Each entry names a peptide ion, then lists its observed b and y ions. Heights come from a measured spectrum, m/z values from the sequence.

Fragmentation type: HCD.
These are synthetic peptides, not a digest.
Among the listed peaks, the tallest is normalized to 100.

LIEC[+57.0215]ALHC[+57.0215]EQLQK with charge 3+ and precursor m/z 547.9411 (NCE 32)
> (147.113; 31) "y1+"
> (227.175; 29) "b2+"
> (275.171; 14) "y2+"
> (388.255; 10) "y3+"
> (471.727; 19) "y7++"
> (516.314; 9) "y4+"
> (528.269; 7) "y8++"
> (563.787; 13) "y9++"
> (643.803; 42) "y10++"
> (645.357; 9) "y5+"
> (708.324; 100) "y11++"
> (764.866; 43) "y12++"
> (805.387; 34) "y6+"
> (942.446; 43) "y7+"
> (1055.530; 11) "y8+"
> (1126.567; 13) "y9+"
> (1254.561; 4) "b10+"
> (1286.598; 3) "y10+"

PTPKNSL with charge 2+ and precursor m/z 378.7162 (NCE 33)
> (132.102; 10) "y1+"
> (199.108; 49) "b2+"
> (219.134; 11) "y2+"
> (279.666; 7) "y5++"
> (333.177; 11) "y3+"
> (461.272; 29) "y4+"
> (558.325; 100) "y5+"
> (659.372; 25) "y6+"

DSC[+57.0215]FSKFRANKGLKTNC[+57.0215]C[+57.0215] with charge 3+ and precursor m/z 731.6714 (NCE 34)
> (179.048; 100) "y1+"
> (203.066; 20) "b2+"
> (339.079; 58) "y2+"
> (363.097; 25) "b3+"
> (453.122; 11) "y3+"
> (554.170; 6) "y4+"
> (607.275; 3) "b10++"
> (661.327; 6) "y11++"
> (671.322; 8) "b11++"
> (682.265; 14) "y5+"
> (699.833; 12) "b12++"
> (734.861; 18) "y12++"
> (756.375; 5) "b13++"
> (798.909; 17) "y13++"
> (820.422; 6) "b14++"
> (842.424; 36) "y14++"
> (852.370; 12) "y7+"
> (870.946; 8) "b15++"
> (915.959; 19) "y15++"
> (995.974; 8) "y16++"

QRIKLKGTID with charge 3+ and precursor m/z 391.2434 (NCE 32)
> (134.045; 100) "y1+"
> (247.129; 5) "y2+"
> (267.150; 4) "y5++"
> (285.167; 21) "b2+"
> (384.266; 22) "b6++"
> (398.251; 11) "b3+"
> (412.777; 12) "b7++"
> (463.301; 53) "b8++"
> (519.843; 21) "b9++"
> (526.346; 25) "b4+"
> (533.293; 5) "y5+"
> (639.430; 19) "b5+"
> (646.377; 4) "y6+"
> (767.525; 26) "b6+"
> (824.547; 7) "b7+"

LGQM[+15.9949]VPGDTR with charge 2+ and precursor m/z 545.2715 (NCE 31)
> (171.113; 2) "b2+"
> (175.119; 2) "y1+"
> (276.167; 14) "y2+"
> (299.171; 8) "b3+"
> (396.189; 1) "y7++"
> (446.207; 10) "b4+"
> (448.215; 3) "y4+"
> (460.219; 4) "y8++"
> (488.729; 2) "y9++"
> (545.268; 100) "y5+"
> (644.336; 16) "y6+"
> (791.372; 15) "y7+"
> (976.452; 5) "y9+"

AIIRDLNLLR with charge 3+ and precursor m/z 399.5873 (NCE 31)
> (175.119; 17) "y1+"
> (185.128; 6) "b2+"
> (288.203; 10) "y2+"
> (401.287; 8) "y3+"
> (450.275; 9) "y7++"
> (506.817; 100) "y8++"
> (515.330; 8) "y4+"
> (563.359; 16) "y9++"
> (569.341; 5) "b5+"
> (628.414; 5) "y5+"
> (682.425; 2) "b6+"
> (743.441; 8) "y6+"
> (796.468; 3) "b7+"